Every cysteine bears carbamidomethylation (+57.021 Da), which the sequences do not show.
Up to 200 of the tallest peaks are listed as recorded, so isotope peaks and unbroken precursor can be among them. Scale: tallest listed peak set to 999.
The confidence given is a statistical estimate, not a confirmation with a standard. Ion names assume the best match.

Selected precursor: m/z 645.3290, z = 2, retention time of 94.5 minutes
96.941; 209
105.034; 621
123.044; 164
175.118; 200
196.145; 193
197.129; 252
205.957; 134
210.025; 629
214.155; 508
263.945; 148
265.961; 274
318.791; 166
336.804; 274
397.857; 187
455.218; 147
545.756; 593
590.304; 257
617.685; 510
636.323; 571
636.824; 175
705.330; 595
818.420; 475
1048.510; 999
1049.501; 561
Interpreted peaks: y1 (175.118), a2 (214.155), b4-NH3 (455.218), y4 (590.304), p-H2O++ (636.323), p-H2O++ iso1 (636.824), y5 (705.330), y6 (818.420), y8 (1048.510)
Leading candidate: QITEIDQWTR, probability 99%
Modified residues: none
Formula: C56H88N16O19
Matched intensity: 44%
Backbone bonds with an ion: 5 of 9
Residues whose order the peaks leave open: Q1-I2, T3-E4, Q7-T9

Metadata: The study's record names Leishmania tarentolae and Trypanosoma cruzi strain CL Brener. Proteins were subjected to digestion with trypsin. For these measurements the instrument was Q Exactive.